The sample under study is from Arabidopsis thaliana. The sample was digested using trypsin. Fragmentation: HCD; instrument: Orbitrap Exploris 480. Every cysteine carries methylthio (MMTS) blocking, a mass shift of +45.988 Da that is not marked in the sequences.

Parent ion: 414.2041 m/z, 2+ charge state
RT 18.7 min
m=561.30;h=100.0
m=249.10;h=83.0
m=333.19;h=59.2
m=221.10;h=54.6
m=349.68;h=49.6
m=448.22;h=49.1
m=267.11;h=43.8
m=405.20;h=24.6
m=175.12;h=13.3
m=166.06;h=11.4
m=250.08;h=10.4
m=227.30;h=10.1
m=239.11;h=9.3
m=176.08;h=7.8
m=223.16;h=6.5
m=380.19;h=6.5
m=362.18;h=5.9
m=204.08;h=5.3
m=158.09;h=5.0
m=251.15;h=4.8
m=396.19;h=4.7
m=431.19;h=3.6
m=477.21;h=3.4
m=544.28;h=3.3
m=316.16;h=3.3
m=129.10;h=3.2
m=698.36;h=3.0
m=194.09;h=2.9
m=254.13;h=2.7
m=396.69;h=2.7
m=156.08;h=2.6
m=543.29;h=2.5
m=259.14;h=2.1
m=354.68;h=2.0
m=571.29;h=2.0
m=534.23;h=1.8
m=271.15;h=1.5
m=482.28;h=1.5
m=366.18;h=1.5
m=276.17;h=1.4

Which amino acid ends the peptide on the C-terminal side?
Arginine (R).

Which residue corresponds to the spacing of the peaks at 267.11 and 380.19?
It works out to 113.08, which fits leucine or isoleucine (L/I) (residue mass 113.08).

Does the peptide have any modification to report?
No, none to report.

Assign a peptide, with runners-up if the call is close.
EHLDGTR
Assignment confidence: confident

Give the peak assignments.
175.12 y1; 276.17 y2; 333.19 y3; 448.22 y4; 561.30 y5; 698.36 y6; 349.68 y6^2; 267.11 b2; 380.19 b3; 158.09 y1-NH3; 259.14 y2-NH3; 316.16 y3-NH3; 431.19 y4-NH3; 543.29 y5-H2O; 544.28 y5-NH3; 249.10 b2-H2O; 362.18 b3-H2O; 477.21 b4-H2O; 534.23 b5-H2O; 239.11 a2; 405.20 parent-H2O^2; 223.16 HL-CO internal; 251.15 HL internal; 366.18 HLD internal

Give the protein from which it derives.
Phragmoplastin DRP1B (DRP1B, Q84XF3), residues 348 to 354; number of other genes with the same peptide: 2.

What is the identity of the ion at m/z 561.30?
What appears at m/z 561.30 is y5, namely the last 5 residues (LDGTR), charge 1+.